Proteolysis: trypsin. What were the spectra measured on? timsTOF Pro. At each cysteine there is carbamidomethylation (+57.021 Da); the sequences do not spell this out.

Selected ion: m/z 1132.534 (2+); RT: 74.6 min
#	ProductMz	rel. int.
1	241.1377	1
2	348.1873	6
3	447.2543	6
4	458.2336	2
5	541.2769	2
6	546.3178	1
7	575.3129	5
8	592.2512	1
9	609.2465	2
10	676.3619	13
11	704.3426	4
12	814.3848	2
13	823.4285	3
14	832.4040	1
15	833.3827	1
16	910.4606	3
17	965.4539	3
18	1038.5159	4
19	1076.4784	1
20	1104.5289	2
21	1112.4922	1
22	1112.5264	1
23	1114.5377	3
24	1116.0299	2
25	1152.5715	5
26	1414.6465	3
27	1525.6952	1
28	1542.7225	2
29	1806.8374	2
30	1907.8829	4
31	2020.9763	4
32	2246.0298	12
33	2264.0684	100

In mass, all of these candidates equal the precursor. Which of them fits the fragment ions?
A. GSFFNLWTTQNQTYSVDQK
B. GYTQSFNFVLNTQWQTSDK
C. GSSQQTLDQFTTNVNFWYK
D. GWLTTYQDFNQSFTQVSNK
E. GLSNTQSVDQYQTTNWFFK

D, that is, GWLTTYQDFNQSFTQVSNK. Ion types: b and y; matched: 1 for A, 0 for B, 0 for C, 16 for D and 1 for E.

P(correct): 99%
Identified fragments: 348.1873 y_3, 447.2543 y_4, 458.2336 b_4, 541.2769 b_5-H2O, 575.3129 y_5, 676.3619 y_6, 704.3426 b_6-H2O, 823.4285 y_7, 832.4040 b_7-H2O, 833.3827 b_7-NH3, 910.4606 y_8, 965.4539 b_8, 1038.5159 y_9, 1112.4922 b_9, 1152.5715 y_10, 1414.6465 y_12, 1525.6952 y_13-NH3, 1542.7225 y_13, 1806.8374 y_15, 1907.8829 y_16, 2020.9763 y_17, 2264.0684 precursor